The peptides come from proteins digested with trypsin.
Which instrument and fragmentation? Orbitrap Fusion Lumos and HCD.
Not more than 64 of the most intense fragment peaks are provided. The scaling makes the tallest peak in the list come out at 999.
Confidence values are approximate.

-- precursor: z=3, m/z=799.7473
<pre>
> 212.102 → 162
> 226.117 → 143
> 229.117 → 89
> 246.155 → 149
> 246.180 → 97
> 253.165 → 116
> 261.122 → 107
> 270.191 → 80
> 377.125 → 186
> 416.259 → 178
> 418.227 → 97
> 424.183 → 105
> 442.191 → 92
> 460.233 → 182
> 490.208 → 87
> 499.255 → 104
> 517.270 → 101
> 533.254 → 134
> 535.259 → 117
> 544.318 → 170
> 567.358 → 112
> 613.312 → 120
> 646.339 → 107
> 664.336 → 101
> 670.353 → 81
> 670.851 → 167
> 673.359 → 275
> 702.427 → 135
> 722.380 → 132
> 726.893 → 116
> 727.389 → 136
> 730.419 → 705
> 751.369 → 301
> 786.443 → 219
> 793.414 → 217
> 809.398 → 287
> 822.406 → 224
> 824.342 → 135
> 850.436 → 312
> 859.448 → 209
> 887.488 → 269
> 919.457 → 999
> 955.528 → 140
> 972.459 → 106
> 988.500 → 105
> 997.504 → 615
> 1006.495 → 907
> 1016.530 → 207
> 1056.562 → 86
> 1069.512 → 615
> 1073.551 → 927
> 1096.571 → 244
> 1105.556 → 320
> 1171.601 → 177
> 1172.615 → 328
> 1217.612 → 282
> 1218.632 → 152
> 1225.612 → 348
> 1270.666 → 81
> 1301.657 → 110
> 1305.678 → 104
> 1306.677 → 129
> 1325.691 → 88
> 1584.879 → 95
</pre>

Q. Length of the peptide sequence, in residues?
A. 23 residues in total.

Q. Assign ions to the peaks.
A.
y10	1073.551
b10	997.504
b12	1225.612
y11	1172.615
b9	850.436
y6	673.359
y8	887.488
b11	1096.571
y7	786.443
b8	793.414
y9	1016.530
y4	416.259
y5	544.318
y2	246.155
b7	722.380
b13-H2O	1306.677
b12++	613.312
y12	1301.657
b10++	499.255

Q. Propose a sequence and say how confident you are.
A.
* N[+0.9840]GVHTVLAGFVEVGETLEQAVAR, highly likely, 90%

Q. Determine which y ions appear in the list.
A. y2, y4, y5, y6, y7, y8, y9, y10, y11 and y12.